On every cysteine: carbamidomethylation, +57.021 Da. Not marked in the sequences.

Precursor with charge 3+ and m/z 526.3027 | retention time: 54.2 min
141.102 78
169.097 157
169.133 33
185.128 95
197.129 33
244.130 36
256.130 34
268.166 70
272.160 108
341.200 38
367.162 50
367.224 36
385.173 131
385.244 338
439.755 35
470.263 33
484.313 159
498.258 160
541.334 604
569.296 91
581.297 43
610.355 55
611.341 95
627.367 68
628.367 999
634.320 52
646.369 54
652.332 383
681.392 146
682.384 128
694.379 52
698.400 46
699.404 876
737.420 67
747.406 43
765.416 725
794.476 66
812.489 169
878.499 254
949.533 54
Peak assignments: 185.128 is y(1) +R[+10.0083] | 272.160 is y(2) +S | 385.244 is y(3) +L | 484.313 is y(4) +V | 541.334 is y(5) +G | 628.367 is y(6) +S | 699.404 is y(7) +A | 812.489 is y(8) +L | 169.097 is b(2) +AP | 268.166 is b(3) +V | 652.332 is b(7) | 765.416 is b(8) +L | 878.499 is b(9) +L | 949.533 is b(10) +A | 610.355 is y(6)-H2O | 611.341 is y(6)-NH3 | 681.392 is y(7)-H2O | 682.384 is y(7)-NH3 | 341.200 is y(7)-H2O(2+) | 794.476 is y(8)-H2O | 646.369 is y(13)-H2O(2+) | 634.320 is b(7)-H2O | 747.406 is b(8)-H2O | 141.102 is a(2) | 737.420 is a(8) | 169.133 is internal PV-CO | 197.129 is internal PV | 244.130 is internal SGV | 256.130 is internal PAS | 385.173 is internal PASE | 498.258 is internal PASEL | 581.297 is internal PVPASE
Leading candidate: APVPASELLASGVLSR[+10.0083] (confidence 99%)
Modified residues: a heavy SILAC label on R16 | Precursor error: +0.2 ppm | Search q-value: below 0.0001 | Source protein: Plectin (PLEC, Q15149) | Location: 3447-3462 | Taxon: Homo sapiens | Neutral mass: 1575.886 Da

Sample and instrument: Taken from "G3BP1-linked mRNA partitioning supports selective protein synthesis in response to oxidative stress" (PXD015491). Sample source (organism): Homo sapiens. The study asks how the stress granule nucleator G3BP1 partitions mRNAs and proteins under arsenite-induced oxidative stress in prostate cancer PC-3 cells. For proteomics, APEX proximity labelling compared heavy SILAC cells expressing APEX-G3BP1 with light SILAC cells expressing empty APEX vector, with or without arsenite. Biotinylated proteins were pulled down with streptavidin and the light and heavy samples were mixed per run. Sample conditions: strain: PC-3; material: cells; extract: streptavidin pull-down of APEX-biotinylated proteins; silac mix: light empty-vector APEX control and heavy APEX-G3BP1. The proteins underwent trypsin digestion. Instrument = Orbitrap Fusion Lumos; fragmentation = HCD.